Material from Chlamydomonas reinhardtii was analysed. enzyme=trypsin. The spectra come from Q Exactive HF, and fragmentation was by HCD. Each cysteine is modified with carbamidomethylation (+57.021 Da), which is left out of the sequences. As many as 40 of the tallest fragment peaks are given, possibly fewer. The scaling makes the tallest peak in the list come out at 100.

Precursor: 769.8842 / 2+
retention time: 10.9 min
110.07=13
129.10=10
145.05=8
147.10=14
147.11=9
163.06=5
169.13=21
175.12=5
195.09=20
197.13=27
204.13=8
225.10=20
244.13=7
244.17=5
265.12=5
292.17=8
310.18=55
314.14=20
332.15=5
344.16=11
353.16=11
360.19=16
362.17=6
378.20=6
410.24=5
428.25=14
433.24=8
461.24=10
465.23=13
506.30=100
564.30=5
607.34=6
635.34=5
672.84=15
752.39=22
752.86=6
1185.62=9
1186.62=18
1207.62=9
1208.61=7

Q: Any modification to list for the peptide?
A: None to report.

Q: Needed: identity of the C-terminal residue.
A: Lysine, symbol K.

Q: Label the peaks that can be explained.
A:
* 147.11 = y1
* 204.13 = y2
* 378.20 = y4
* 465.23 = y5
* 564.30 = y6
* 635.34 = y7
* 1207.62 = y13
* 672.84 = y14^2
* 195.09 = b2
* 332.15 = b3
* 129.10 = y1-H2O
* 360.19 = y4-H2O
* 314.14 = b3-H2O
* 110.07 = immonium H

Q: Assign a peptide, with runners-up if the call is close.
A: GHHGDVTSLAVSSSGK - 0.99

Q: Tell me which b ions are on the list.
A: b2 and b3.

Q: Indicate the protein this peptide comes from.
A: EF-hand domain-containing protein (CHLRE_05g242200v5, A0A2K3DSF6), residues 778 to 793.

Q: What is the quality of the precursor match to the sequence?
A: Against the calculated m/z of 769.8815, the error is +3.5 ppm.

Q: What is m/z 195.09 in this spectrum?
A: The ion b2 accounts for m/z 195.09: the first 2 residues (GH), charge 1+.